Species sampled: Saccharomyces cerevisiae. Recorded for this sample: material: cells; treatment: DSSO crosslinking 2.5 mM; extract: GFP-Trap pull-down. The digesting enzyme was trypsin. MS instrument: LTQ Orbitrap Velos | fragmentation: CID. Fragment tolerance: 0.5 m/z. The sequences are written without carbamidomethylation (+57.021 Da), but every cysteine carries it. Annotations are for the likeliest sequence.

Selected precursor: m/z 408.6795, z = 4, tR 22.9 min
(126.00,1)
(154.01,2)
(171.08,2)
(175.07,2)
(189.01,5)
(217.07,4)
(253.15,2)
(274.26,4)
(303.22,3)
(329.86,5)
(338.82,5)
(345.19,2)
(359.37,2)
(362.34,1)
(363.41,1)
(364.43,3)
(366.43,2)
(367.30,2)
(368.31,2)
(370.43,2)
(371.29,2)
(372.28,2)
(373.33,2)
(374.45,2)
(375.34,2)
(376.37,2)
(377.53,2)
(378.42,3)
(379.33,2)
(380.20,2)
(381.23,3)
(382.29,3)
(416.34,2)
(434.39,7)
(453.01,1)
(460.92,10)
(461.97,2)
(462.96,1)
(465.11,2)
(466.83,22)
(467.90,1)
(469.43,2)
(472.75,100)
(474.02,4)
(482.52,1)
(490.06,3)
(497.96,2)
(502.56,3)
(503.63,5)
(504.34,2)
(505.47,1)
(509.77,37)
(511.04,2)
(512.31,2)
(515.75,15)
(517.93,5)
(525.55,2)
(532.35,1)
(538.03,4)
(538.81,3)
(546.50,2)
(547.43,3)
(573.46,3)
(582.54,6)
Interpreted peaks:
| m/z | ion |
|---|---|
| 303.22 | y_2 |
| 416.34 | y_3 |
| 547.43 | y_4 |
| 460.92 | y_7²⁺ |
| 517.93 | y_8²⁺ |
| 472.75 | y_11³⁺ |
| 515.75 | y_12³⁺ |
| 217.07 | b_2 |
| 466.83 | y_11-H2O³⁺ |
Proposed peptide: SEDHENDEEMIKR [99%]
PTMs: none
Formula: C64H102N20O28S
Theoretical neutral mass: 1630.6893 Da
Intensity explained: 49%
Bond coverage: 7 of 12
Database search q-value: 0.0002
Protein's organism: Saccharomyces cerevisiae
Measured neutral mass: 1630.689 Da